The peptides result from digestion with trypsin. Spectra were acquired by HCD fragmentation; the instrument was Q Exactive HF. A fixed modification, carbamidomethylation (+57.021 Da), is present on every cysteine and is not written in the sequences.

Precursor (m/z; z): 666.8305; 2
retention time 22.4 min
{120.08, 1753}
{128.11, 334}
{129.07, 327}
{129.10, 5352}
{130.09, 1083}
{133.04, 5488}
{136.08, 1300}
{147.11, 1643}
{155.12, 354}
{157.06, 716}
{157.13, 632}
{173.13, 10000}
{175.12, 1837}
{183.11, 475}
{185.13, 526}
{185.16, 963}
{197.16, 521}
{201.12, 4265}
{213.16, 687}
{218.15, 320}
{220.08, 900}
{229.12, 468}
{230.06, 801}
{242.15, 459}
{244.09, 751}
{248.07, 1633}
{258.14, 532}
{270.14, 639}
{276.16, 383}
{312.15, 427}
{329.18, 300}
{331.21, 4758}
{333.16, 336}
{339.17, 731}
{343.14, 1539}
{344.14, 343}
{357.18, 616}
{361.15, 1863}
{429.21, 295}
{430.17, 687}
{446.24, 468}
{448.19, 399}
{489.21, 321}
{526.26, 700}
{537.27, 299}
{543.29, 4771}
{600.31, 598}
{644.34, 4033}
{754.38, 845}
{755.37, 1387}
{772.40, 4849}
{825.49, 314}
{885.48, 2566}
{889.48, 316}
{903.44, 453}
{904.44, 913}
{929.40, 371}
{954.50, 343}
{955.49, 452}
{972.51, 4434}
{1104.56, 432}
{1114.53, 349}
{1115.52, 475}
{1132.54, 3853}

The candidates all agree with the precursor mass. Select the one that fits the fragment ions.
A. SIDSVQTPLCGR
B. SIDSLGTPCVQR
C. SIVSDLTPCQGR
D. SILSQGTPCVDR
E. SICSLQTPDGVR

The peptide is SICSLQTPDGVR (E). Matched b and y ions: 3 for A, 3 for B, 3 for C, 3 for D and 12 for E.

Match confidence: 0.99
Marked peaks:
133.04: imm(C(cam))
173.13: a2
175.12: y1
183.11: b2-H2O
201.12: b2
220.08: CS-CO internal
230.06: CS-H2O internal
242.15: LQ internal
248.07: CS internal
329.18: SLQ internal
331.21: y3
333.16: a3
343.14: b3-H2O
361.15: b3
429.21: y4-NH3
430.17: b4-H2O
446.24: y4
448.19: b4
489.21: CSLQ internal
526.26: y5-NH3
543.29: y5
644.34: y6
754.38: y7-H2O
755.37: y7-NH3
772.40: y7
885.48: y8
954.50: y9-H2O
972.51: y9
1114.53: y10-H2O
1115.52: y10-NH3
1132.54: y10